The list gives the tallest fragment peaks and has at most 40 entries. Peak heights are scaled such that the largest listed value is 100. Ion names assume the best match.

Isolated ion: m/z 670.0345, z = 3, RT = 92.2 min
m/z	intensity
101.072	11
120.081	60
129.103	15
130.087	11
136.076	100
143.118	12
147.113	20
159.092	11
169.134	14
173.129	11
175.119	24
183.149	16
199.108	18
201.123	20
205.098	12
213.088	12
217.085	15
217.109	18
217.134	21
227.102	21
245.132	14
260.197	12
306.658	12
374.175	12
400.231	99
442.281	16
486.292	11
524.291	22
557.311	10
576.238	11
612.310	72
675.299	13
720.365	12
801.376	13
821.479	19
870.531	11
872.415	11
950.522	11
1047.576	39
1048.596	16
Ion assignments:
mz,ion
101.072,a1
129.103,y1-H2O
130.087,y1-NH3
136.076,imm Y
147.113,y1
260.197,y2
524.291,y9²⁺
557.311,b5
675.299,internal-PEYEGV
821.479,y7
950.522,y8
1047.576,y9
Best match: QMALIYAGIPEYEGVIIK (90%)
Formula: C94H150N20O26S
Monoisotopic mass: 2007.0751 Da
Precursor error: +3.3 ppm
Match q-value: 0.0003
Source protein: Mucin 17, cell surface associated (Muc17, E9PWP7)
Protein positions: 4224-4241

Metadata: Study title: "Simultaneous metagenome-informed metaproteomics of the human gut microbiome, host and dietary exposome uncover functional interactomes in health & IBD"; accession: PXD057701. The study's record names Homo sapiens and Mus musculus. For digestion, trypsin was used. The fragmentation method was HCD.